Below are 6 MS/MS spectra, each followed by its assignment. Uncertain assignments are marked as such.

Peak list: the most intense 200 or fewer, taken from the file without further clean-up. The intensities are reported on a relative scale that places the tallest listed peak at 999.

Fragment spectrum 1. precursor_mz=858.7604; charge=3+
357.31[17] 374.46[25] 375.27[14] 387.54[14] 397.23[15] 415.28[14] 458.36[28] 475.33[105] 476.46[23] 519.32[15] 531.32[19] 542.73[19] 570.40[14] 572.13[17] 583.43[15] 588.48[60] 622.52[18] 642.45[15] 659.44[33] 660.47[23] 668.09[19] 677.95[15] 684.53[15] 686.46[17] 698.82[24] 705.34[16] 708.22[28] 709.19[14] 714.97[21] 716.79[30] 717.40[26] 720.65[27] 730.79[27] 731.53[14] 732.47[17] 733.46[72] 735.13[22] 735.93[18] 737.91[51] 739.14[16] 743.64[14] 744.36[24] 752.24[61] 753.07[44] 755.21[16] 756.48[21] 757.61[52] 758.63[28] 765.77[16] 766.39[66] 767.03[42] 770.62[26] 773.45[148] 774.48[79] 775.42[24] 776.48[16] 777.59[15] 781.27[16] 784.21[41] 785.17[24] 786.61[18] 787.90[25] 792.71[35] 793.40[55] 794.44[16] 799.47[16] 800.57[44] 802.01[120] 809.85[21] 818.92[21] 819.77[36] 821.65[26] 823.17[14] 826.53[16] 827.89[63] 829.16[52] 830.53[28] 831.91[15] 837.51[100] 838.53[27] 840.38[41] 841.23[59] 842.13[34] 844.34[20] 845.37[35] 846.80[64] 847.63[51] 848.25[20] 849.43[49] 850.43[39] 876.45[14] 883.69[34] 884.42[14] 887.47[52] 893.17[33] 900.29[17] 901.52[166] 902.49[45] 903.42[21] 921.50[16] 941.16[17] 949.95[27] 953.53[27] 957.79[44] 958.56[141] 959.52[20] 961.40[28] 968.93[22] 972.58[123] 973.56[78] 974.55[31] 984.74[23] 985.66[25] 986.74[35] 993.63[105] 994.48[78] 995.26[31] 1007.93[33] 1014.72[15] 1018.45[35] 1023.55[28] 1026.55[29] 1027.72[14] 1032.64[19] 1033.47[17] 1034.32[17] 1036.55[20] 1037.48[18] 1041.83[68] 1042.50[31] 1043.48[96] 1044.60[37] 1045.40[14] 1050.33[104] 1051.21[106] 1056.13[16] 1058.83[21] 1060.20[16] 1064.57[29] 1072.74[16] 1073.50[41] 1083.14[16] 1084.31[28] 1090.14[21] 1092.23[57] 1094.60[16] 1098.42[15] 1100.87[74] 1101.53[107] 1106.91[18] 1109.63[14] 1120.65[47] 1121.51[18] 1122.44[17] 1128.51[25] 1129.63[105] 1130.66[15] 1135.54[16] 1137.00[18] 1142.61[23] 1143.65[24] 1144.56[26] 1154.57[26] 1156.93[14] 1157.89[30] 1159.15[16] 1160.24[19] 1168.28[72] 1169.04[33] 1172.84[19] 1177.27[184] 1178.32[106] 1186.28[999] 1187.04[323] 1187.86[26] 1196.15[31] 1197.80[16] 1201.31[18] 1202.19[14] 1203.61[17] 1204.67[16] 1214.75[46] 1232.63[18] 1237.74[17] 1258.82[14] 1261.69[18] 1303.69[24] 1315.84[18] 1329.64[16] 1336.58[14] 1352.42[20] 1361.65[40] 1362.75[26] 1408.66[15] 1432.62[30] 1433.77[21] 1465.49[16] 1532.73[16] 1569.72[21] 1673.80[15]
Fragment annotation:
mz,ion
475.33,y5
588.48,y6 +I
659.44,y7 +A
773.45,y8 +N
901.52,y9 +Q
972.58,y10 +A
1043.48,y11 +A
1142.61,y12 +V
1018.45,b10
1303.69,b13 +VDA
1432.62,b14 +E
716.79,b14^2
766.39,b15^2 +V
802.01,b16^2 +A
837.51,b17^2 +A
958.56,b19^2 +QN
1129.63,b23^2
1186.28,b24^2 +I
756.48,y8-NH3
1026.55,y11-NH3
1177.27,b24-H2O^2
1050.33,y21^2 or b21^2
476.46,y5+i
774.48,y8+i
902.49,y9+i
973.56,y10+i
1027.72,y11-NH3+i
1044.60,y11+i
1433.77,b14+i
Interpretation: TDASTNANN[Deamidated]KVDAEVAAQNAITGIGK 0.65 / TDASTNAN[Deamidated]NKVDAEVAAQNAITGIGK 0.20 / TDASTN[Deamidated]ANNKVDAEVAAQNAITGIGK 0.05
The doubt is over which residue is modified.

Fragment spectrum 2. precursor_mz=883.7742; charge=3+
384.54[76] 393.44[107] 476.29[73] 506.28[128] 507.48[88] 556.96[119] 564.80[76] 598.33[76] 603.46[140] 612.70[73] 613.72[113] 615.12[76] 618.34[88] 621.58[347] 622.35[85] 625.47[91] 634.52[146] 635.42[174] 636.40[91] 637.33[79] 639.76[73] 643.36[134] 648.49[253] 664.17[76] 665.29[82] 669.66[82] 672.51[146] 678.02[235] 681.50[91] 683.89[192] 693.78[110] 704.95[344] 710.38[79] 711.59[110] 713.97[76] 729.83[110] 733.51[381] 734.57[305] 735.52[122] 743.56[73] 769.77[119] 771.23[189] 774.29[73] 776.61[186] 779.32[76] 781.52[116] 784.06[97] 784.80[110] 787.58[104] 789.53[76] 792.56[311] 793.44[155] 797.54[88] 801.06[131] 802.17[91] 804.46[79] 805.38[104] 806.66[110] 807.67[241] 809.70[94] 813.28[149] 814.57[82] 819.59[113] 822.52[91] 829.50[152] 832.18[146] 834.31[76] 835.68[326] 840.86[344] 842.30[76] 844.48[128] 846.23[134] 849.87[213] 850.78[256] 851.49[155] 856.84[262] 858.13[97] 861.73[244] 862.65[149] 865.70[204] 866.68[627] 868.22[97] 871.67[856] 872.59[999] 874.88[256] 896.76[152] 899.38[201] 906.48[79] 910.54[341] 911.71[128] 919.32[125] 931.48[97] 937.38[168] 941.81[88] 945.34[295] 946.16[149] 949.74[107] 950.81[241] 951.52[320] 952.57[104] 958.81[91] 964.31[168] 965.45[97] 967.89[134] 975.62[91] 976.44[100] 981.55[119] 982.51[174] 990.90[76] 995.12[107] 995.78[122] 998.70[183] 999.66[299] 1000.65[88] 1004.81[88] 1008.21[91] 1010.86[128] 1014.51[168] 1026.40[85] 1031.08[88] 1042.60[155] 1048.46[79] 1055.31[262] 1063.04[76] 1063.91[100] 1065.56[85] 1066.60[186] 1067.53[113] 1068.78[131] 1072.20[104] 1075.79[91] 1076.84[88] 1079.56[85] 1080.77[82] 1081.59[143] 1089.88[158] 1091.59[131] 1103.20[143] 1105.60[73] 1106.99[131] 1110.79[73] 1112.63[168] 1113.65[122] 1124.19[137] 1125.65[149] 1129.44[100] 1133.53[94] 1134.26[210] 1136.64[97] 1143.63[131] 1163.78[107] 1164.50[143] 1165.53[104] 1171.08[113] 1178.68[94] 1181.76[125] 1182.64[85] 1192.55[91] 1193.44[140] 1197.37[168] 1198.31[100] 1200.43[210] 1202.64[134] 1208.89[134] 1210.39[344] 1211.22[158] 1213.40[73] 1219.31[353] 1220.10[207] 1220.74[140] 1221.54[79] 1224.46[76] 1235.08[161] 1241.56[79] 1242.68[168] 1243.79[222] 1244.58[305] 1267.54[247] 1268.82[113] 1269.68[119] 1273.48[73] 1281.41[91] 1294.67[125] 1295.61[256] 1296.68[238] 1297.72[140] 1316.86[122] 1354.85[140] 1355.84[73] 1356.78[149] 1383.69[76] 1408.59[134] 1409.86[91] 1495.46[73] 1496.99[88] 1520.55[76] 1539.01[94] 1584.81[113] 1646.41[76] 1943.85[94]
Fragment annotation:
mz,ion
506.28,y5
634.52,y6 +Q
733.51,y7 +V
951.52,y9 +AF
476.29,y9^2
1066.60,y10 +N[Deamidated]
1295.61,y12 +ND
648.49,y12^2
1408.59,y13 +L
704.95,y13^2
769.77,y14^2 +E
1133.53,y21^2
1219.31,y23^2 +GN
384.54,b4
643.36,b7 +SGD
1112.63,b11
1241.56,b12 +E
621.58,b12^2
1354.85,b13 +L
678.02,b13^2
792.56,b15^2 +ND
1208.89,b23^2
1048.46,y10-H2O
866.68,b9-H2O
981.55,b10-H2O
743.56,a8
999.66,b10 or b19-H2O^2
1181.76,y11 or y22-H2O^2
952.57,y9+i
1067.53,y10+i
1113.65,b11+i
1296.68,y12+i
1355.84,b13+i
Interpretation: VIGNSGDKIDIELNDN[Deamidated]AFVQNSASK 0.90

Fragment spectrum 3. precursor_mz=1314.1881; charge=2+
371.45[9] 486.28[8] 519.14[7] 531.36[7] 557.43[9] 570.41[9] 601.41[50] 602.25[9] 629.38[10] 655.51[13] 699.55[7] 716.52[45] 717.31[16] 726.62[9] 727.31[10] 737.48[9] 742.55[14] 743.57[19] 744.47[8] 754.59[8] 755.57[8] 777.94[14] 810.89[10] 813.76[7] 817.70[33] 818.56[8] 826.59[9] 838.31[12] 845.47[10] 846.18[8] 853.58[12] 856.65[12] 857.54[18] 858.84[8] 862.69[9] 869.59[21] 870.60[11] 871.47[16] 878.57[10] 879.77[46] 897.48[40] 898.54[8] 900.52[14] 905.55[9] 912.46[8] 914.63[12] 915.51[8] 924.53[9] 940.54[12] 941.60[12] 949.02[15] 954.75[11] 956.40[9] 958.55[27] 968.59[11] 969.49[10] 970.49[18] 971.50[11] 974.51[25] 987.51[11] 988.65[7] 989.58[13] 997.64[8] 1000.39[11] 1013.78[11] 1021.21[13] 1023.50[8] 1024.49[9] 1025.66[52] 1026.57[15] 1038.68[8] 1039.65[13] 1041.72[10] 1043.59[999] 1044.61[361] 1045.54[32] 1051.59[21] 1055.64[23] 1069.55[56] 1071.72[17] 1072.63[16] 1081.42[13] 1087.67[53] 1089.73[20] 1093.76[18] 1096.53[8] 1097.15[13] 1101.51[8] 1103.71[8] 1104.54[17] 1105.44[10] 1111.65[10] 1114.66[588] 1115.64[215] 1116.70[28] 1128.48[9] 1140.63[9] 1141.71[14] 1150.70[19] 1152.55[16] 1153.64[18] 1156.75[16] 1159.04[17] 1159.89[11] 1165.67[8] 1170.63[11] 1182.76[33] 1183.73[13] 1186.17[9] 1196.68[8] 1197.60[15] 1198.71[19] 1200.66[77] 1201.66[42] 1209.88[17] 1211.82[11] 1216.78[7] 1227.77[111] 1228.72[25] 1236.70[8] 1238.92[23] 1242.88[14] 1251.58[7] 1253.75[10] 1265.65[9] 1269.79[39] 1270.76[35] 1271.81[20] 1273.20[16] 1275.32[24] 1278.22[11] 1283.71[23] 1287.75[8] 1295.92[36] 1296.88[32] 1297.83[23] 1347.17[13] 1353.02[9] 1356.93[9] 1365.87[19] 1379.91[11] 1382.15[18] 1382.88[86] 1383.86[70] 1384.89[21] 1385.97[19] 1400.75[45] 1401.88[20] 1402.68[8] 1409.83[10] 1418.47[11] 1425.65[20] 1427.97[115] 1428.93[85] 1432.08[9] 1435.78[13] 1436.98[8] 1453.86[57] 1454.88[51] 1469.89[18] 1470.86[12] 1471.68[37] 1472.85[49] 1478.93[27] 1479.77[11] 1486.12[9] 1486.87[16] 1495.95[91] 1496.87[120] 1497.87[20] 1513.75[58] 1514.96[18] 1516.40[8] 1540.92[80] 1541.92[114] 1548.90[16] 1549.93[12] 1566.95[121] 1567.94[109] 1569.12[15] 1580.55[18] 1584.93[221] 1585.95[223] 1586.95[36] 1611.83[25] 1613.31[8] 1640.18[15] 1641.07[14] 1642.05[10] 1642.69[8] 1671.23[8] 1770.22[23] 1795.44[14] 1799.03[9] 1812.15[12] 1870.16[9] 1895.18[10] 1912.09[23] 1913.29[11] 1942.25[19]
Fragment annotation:
mz,ion
601.41,y6
716.52,y7 +N[Deamidated]
817.70,y8 +T
1043.59,y10 +PE
1114.66,y11 +A
1227.77,y12 +L
1427.97,y14 +LS
1540.92,y15 +I
1087.67,b10
1200.66,b11 +I
1400.75,b13 +LS
1513.75,b14 +L
1584.93,b15 +A
1912.09,b18 +PET
1025.66,y10-H2O
1069.55,b10-H2O
1182.76,b11-H2O
1382.88,b13-H2O
1495.95,b14-H2O
1496.87,b14-NH3
1566.95,b15-H2O
602.25,y6+i
818.56,y8+i
1044.61,y10+i
1115.64,y11+i
1183.73,b11-H2O+i
1201.66,b11+i
1228.72,y12+i
1383.86,b13-H2O+i
1401.88,b13+i
1428.93,y14+i
1497.87,b14-NH3+i
1567.94,b15-H2O+i
1585.95,b15+i
1913.29,b18+i
Interpretation: IETDIDATEVILSLAPETN[Deamidated]GQVAVK 0.85

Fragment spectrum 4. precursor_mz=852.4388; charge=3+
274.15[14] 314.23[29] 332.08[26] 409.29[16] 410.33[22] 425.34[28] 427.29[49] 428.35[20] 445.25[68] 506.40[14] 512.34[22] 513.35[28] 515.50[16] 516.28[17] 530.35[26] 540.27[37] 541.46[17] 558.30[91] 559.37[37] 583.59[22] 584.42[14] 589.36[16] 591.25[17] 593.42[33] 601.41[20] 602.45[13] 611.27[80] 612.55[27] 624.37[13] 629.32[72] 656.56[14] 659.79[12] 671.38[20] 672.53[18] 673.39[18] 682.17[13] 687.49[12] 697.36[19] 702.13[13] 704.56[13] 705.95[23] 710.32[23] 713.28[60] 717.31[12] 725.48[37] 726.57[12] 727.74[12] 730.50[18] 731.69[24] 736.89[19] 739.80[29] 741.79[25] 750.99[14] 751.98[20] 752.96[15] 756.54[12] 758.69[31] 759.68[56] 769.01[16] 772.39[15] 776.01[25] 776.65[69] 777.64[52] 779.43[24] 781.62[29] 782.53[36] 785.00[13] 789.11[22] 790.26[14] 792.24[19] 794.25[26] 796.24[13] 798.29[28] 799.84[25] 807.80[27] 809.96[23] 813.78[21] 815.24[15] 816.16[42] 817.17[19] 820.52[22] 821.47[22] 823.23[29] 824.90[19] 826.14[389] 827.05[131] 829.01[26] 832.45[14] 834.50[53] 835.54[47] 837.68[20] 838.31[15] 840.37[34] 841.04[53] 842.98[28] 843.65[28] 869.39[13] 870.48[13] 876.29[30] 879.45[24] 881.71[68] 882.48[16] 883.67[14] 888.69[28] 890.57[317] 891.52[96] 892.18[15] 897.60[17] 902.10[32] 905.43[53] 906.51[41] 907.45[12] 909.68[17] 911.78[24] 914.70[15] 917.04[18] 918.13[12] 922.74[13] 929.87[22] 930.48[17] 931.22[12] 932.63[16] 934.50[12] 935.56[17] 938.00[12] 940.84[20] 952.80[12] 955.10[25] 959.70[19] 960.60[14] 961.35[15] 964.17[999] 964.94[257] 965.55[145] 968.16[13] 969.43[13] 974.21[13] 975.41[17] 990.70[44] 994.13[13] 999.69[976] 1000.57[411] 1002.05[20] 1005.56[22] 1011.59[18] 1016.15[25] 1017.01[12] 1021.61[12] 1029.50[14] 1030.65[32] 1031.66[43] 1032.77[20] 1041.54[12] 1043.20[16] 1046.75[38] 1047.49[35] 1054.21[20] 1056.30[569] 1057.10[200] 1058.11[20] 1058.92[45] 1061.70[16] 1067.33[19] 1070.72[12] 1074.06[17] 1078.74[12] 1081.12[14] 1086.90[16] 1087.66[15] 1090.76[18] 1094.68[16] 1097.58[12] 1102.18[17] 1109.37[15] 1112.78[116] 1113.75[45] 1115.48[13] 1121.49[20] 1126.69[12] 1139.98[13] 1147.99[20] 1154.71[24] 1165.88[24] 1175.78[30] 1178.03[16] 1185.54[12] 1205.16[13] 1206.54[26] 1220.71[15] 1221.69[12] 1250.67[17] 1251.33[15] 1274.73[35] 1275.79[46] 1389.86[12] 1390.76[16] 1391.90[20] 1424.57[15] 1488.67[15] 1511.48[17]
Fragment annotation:
mz,ion
725.48,y7
826.14,y15^2
890.57,y16^2 +E
964.17,y17^2 +F
999.69,y18^2 +A
1056.30,y19^2 +L
1112.78,y20^2 +L
332.08,b3 +N[Deamidated]SE
445.25,b4 +L
558.30,b5 +L
629.32,b6 +A
905.43,b8 +FE
593.42,y5-H2O
540.27,b5-H2O
611.27,y5 or b6-H2O
541.46,b5-H2O+i
559.37,b5+i
726.57,y7+i
Interpretation: N[Deamidated]SELLAFEPESIRLDDGGLHTLK 0.95

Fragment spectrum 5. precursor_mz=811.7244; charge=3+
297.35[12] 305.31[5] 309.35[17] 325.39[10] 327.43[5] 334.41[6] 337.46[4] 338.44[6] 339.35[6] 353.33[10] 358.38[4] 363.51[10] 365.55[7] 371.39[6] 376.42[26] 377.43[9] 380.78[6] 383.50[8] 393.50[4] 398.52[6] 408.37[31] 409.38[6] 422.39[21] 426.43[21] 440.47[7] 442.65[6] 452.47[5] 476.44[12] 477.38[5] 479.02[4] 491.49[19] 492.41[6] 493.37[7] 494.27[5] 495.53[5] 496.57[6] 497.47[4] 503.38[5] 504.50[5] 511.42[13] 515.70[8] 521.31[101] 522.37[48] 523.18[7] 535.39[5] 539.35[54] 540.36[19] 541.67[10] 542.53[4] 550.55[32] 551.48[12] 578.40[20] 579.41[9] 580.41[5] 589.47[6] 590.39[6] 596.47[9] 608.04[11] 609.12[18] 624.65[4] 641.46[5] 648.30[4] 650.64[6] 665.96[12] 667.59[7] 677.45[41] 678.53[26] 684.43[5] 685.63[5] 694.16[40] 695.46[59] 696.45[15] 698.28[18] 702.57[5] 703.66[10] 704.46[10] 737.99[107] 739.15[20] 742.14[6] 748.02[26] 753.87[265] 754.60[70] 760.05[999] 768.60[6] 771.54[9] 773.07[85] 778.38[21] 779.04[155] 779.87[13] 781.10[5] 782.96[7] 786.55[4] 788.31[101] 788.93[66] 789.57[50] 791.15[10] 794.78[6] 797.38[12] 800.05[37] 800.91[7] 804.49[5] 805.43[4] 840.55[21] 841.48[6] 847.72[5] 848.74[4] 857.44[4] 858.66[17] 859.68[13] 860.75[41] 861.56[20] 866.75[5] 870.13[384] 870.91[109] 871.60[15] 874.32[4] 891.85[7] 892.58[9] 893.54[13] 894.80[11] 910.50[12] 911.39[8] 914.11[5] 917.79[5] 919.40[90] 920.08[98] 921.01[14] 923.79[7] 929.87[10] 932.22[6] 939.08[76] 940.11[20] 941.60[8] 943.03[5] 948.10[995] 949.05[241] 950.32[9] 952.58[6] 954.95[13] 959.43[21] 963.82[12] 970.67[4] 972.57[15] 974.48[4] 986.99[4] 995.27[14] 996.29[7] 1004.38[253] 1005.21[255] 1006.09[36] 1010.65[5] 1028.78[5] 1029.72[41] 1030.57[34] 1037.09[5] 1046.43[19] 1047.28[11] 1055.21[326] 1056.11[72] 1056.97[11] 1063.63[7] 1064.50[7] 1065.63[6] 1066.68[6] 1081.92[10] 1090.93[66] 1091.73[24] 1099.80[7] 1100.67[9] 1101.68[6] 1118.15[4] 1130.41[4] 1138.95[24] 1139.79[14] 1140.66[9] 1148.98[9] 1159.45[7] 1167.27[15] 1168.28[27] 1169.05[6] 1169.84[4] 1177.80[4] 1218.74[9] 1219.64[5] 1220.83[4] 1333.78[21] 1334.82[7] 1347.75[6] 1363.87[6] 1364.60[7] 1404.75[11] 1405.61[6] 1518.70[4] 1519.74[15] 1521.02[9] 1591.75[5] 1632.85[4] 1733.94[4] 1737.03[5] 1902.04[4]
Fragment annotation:
mz,ion
376.42,y4
737.99,y15^2
870.13,y17^2 +YT
919.40,y18^2 +V
948.10,y19^2 +G
1004.38,y20^2 +L
1055.21,y21^2 +T
1090.93,y22^2 +A
1138.95,y23^2 +P
760.05,y23^3
779.04,y24^3 +G
426.43,b5
539.35,b6 +L
695.46,b8 +GV
959.43,b10 +YT
1333.78,b14
939.08,y19-H2O^2
753.87,y23-H2O^3
408.37,b5-H2O
521.31,b6-H2O
677.45,b8-H2O
840.55,b9-H2O
773.07,y24-H2O^3 or y24-NH3^3
788.31,y16^2 or y8-NH3
377.43,y4+i
409.38,b5-H2O+i
540.36,b6+i
696.45,b8+i
841.48,b9-H2O+i
1334.82,b14+i
Interpretation: VGPATLGVYTSGDDAHSTN[Deamidated]VNASAK 0.50 / VGPATLGVYTSGDDAHSTNVN[Deamidated]ASAK 0.35
The doubt is over which residue is modified.

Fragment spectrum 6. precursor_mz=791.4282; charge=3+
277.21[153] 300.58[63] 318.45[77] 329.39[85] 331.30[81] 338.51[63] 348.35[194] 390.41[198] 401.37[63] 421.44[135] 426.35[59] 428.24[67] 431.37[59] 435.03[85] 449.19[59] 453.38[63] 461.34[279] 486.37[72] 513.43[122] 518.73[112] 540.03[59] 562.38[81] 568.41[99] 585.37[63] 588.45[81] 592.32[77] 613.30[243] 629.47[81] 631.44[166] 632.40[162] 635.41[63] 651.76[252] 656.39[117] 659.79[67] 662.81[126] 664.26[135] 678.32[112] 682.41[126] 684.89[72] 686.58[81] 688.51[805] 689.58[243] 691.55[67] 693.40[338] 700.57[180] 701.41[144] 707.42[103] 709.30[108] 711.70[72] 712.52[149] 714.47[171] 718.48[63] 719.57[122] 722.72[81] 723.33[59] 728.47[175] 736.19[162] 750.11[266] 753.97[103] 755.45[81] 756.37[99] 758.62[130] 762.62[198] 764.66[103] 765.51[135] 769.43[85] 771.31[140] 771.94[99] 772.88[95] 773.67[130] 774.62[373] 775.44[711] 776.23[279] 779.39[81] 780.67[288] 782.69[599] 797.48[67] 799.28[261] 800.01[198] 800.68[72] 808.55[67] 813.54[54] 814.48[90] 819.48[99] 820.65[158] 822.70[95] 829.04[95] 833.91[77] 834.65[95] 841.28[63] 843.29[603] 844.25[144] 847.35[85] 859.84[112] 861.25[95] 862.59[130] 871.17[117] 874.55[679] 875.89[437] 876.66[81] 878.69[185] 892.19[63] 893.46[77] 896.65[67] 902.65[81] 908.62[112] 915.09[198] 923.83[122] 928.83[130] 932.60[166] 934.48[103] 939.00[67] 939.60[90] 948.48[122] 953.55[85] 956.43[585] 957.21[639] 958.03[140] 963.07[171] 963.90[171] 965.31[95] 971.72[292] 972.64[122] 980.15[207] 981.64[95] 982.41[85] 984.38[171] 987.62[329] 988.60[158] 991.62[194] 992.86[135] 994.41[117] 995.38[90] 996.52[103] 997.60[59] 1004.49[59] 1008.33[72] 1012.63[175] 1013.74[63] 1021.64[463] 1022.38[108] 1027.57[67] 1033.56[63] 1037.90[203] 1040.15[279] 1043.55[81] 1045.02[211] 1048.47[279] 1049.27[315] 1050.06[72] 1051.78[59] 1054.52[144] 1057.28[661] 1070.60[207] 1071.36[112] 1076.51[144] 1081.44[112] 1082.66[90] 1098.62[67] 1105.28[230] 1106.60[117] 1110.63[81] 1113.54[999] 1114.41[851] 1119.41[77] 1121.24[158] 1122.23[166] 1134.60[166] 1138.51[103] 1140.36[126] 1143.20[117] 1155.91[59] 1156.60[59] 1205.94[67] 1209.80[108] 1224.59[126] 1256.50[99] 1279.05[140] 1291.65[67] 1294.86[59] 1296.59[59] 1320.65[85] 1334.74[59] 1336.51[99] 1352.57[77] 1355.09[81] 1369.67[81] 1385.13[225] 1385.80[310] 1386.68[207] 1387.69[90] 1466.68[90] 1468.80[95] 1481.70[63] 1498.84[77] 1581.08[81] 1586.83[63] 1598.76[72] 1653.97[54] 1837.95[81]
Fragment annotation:
mz,ion
331.30,y3 +AIK
631.44,y6 +NSV
688.51,y7 +G
775.44,y8 +S
874.55,y9 +V
987.62,y10 +I
765.51,y15^2
956.43,y19^2
1105.28,y22^2 +IIA
277.21,b2 +YI
461.34,b4 +IA
1070.60,b10
1385.80,b13 +GEE
693.40,b13^2
1498.84,b14 +I
750.11,b14^2
843.29,b16^2 +VS
1021.64,b20^2
1057.28,b21^2 +A
1113.54,b22^2 +I
1098.62,y11-H2O
656.39,b6-NH3
953.55,b9-H2O
1837.95,b18-H2O
689.58,y7+i
988.60,y10+i
1386.68,b13+i
Interpretation: YIIAPN[Deamidated]GLQVGEEIVSGNSVAIK 0.95

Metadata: Species in the dataset: Bathymodiolus thermophilus and Bathymodiolus azoricus. Sample conditions: material: gill tissue. For digestion, trypsin was used. Fragment masses are of low resolution, good to about 0.5 m/z.